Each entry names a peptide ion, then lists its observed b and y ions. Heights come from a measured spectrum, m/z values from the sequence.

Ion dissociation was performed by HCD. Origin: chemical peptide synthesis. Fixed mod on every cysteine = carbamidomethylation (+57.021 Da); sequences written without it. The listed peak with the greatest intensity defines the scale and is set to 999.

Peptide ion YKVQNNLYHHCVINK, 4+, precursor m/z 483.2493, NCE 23
(147.113,212) (y1)
(292.166,60) (b2)
(374.193,152) (b6++)
(395.206,51) (y9+++)
(454.232,243) (y7++)
(471.235,97) (y11+++)
(513.921,56) (y12+++)
(535.764,999) (y8++)
(546.944,315) (y13+++)
(557.280,62) (b13+++)
(589.642,384) (y14+++)
(592.306,544) (y9++)
(595.295,261) (b14+++)
(633.336,81) (b5)
(633.339,81) (y5)
(649.325,364) (b10++)
(649.327,364) (y10++)
(706.349,193) (y11++)
(747.378,177) (b6)
(770.378,99) (y12++)
(770.398,99) (y6)

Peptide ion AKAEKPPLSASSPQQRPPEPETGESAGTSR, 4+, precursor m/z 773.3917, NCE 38
(175.119,195) (y1)
(200.139,395) (b2)
(209.127,9) (b6+++)
(262.151,54) (y2)
(271.176,109) (b3)
(313.187,54) (b6++)
(354.170,69) (y7++)
(361.713,60) (b7++)
(363.199,44) (y3)
(400.219,159) (b4)
(418.255,47) (b8++)
(420.220,222) (y4)
(461.771,29) (b9++)
(491.257,164) (y5)
(497.290,65) (b10++)
(528.314,148) (b5)
(540.806,20) (b11++)
(546.252,115) (y11++)
(578.289,429) (y6)
(625.367,64) (b6)
(641.977,75) (y18+++)
(707.332,96) (y7)
(707.826,158) (y14++)
(722.420,13) (b7)
(764.353,290) (y8)
(785.876,107) (y15++)
(849.906,166) (y16++)
(855.084,195) (y25+++)
(865.401,348) (y9)
(913.935,176) (y17++)
(922.536,40) (b9)
(962.461,999) (y18++)
(964.476,20) (y28+++)
(993.573,35) (b10)
(1000.532,20) (b19++)
(1005.977,197) (y19++)
(1049.493,265) (y20++)
(1080.605,18) (b11)
(1085.012,117) (y21++)
(1091.496,270) (y11)
(1128.528,194) (y22++)
(1167.637,64) (b12)
(1185.070,37) (y23++)
(1220.539,18) (y12)
(1233.596,112) (y24++)
(1282.123,83) (y25++)
(1317.592,31) (y13)
(1414.645,199) (y14)

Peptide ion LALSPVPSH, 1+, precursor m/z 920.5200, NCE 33
(156.077,246) (y1)
(243.109,91) (y2)
(340.162,999) (y3)
(385.245,63) (b4)
(482.297,81) (b5)
(536.283,176) (y5)
(581.366,85) (b6)
(623.315,56) (y6)

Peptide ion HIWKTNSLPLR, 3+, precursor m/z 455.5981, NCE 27
(175.119,708) (y1)
(193.132,56) (y3++)
(251.150,291) (b2)
(288.203,93) (y2)
(333.690,55) (b5++)
(385.256,999) (y3)
(434.227,119) (b7++)
(464.782,83) (y8++)
(498.340,248) (y4)
(557.822,327) (y9++)
(565.325,83) (b4)
(585.372,255) (y5)
(595.838,129) (b10++)
(614.364,259) (y10++)
(699.415,198) (y6)
(800.462,320) (y7)
(928.557,78) (y8)

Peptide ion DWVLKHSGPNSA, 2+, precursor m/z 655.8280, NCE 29
(177.087,53) (y2)
(291.130,12) (y3)
(302.114,999) (b2)
(388.183,104) (y4)
(399.199,7) (y8++)
(401.182,362) (b3)
(445.204,78) (y5)
(455.741,61) (y9++)
(462.240,13) (b8++)
(505.275,224) (y10++)
(510.767,23) (b9++)
(514.266,40) (b4)
(532.236,66) (y6)
(567.788,135) (b10++)
(598.315,159) (y11++)
(611.304,87) (b11++)
(642.361,5) (b5)
(669.295,208) (y7)
(797.390,276) (y8)
(866.452,61) (b7)
(910.474,414) (y9)
(923.473,65) (b8)
(1009.543,233) (y10)
(1020.526,6) (b9)
(1134.569,13) (b10)

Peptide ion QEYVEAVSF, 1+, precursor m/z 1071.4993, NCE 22
(253.118,13) (y2)
(258.108,35) (b2)
(352.187,6) (y3)
(421.172,116) (b3)
(423.224,9) (y4)
(520.240,188) (b4)
(552.266,56) (y5)
(649.283,217) (b5)
(651.335,45) (y6)
(720.320,684) (b6)
(814.398,41) (y7)
(819.388,999) (b7)
(906.420,279) (b8)

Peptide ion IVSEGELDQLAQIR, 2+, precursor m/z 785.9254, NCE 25
(175.119,270) (y1)
(213.160,640) (b2)
(288.203,374) (y2)
(300.192,188) (b3)
(416.262,432) (y3)
(429.234,73) (b4)
(486.256,45) (b5)
(487.299,672) (y4)
(571.812,74) (y10++)
(600.383,327) (y5)
(615.298,208) (b6)
(636.333,48) (y11++)
(679.849,485) (y12++)
(728.441,336) (y6)
(843.468,754) (y7)
(956.552,605) (y8)
(971.468,92) (b9)
(1084.552,81) (b10)
(1085.595,237) (y9)
(1142.616,667) (y10)
(1155.589,56) (b11)
(1271.659,206) (y11)
(1283.648,57) (b12)
(1358.691,999) (y12)
(1396.732,30) (b13)
(1457.759,45) (y13)

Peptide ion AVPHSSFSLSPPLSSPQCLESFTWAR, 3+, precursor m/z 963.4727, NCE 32
(175.119,253) (y1)
(697.830,473) (y11++)
(767.383,474) (y6)
(813.389,166) (b8)
(896.426,473) (y7)
(926.473,157) (b9)
(938.457,827) (y16++)
(1009.510,194) (y8)
(1013.505,611) (b10)
(1169.541,429) (y9)
(1297.599,174) (y10)
(1394.652,999) (y11)
(1481.684,264) (y12)
(1568.716,415) (y13)
(1778.853,198) (y15)

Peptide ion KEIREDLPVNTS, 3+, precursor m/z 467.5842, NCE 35
(106.050,430) (y1)
(207.098,376) (y2)
(258.145,16) (b2)
(264.169,4) (b4++)
(321.140,14) (y3)
(328.690,9) (b5++)
(371.229,9) (b3)
(386.203,287) (b6++)
(442.745,999) (b7++)
(491.272,917) (b8++)
(517.262,7) (y5)
(540.806,460) (b9++)
(597.828,181) (b10++)
(648.351,12) (b11++)
(656.373,10) (b5)
(771.400,143) (b6)
(884.484,279) (b7)
(981.536,7) (b8)
(1080.605,57) (b9)
(1194.648,6) (b10)

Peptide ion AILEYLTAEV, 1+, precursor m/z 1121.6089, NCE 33
(185.128,615) (b2)
(247.129,42) (y2)
(298.213,816) (b3)
(318.166,37) (y3)
(419.214,32) (y4)
(427.255,999) (b4)
(590.318,577) (b5)
(703.403,75) (b6)
(804.450,56) (b7)
(875.487,38) (b8)

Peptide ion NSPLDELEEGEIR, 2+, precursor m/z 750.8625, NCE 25
(175.119,16) (y1)
(202.082,55) (b2)
(288.203,33) (y2)
(299.135,21) (b3)
(412.219,13) (b4)
(417.246,4) (y3)
(474.267,47) (y4)
(527.246,8) (b5)
(603.310,63) (y5)
(650.325,999) (y11++)
(656.289,18) (b6)
(693.841,86) (y12++)
(732.352,100) (y6)
(769.373,11) (b7)
(845.436,86) (y7)
(898.415,5) (b8)
(974.479,57) (y8)
(1027.458,6) (b9)
(1089.506,145) (y9)
(1202.590,47) (y10)
(1213.522,5) (b11)
(1299.643,157) (y11)
(1326.606,4) (b12)